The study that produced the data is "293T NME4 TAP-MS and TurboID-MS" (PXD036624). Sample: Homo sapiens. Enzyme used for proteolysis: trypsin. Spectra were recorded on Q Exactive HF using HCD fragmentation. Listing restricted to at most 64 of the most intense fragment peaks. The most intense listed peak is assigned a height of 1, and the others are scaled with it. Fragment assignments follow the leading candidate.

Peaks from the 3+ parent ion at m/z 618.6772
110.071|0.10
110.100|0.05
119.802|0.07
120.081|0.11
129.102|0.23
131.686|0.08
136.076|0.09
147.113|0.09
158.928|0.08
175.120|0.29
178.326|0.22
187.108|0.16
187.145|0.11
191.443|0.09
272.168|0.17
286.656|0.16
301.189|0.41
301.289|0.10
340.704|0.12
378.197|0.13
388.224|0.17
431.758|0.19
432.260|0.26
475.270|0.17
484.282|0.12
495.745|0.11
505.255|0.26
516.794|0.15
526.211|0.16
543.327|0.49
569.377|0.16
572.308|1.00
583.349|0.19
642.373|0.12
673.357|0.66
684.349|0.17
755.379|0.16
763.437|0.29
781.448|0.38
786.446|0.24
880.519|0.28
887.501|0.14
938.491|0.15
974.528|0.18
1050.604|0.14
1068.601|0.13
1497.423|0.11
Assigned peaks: y6 = 572.308; y7 = 673.357; y3 = 301.189; b7 = 781.448; b7-H2O = 763.437; b8 = 880.519; y8 = 786.446; y1-H2O = 129.102; b5 = 583.349; b8-H2O 2+ = 431.758; y10 = 974.528; b9-H2O 2+ = 475.270; y4 = 388.224; y6 2+ = 286.656; y2-NH3 = 187.108; b10-H2O = 1050.604; y9 = 887.501; b10 = 1068.601; b9 2+ = 484.282; b6 2+ = 340.704; y1 = 147.113
Candidate: [Delta:H(2)C(2)]-VKLESPTVSTLTPSSPGK (fairly confident, 85%); or another sequence or form (doubtful, 15%)
Monoisotopic mass: 1853.0146 Da
Explained intensity: 58%
Organism: Homo sapiens
Residues whose order the peaks leave open: V1-S5, P13-S14, P16-G17